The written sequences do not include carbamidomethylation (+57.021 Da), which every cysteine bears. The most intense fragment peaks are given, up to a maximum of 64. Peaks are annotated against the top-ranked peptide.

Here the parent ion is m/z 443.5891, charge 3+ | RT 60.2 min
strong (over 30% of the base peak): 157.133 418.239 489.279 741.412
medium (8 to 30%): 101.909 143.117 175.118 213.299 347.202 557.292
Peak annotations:
175.118,y1
347.202,y3
418.239,y4
489.279,y5
557.292,b5
741.412,b7
Putative IDs:
1. KADIELAVAAATR [confident, 99%]
Mods: none
Chemical formula: C57H101N17O19
Calculated mass: 1327.7460 Da
Mass error: -0.4 ppm
Matched intensity: 74%
Neutral mass: 1327.745 Da
Residues whose order the peaks leave open: K1-E5, L6-A7, A11-T12

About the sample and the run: The sample material stems from Microbacterium sp. The peptides result from digestion with trypsin. Spectra were acquired on Q Exactive HF.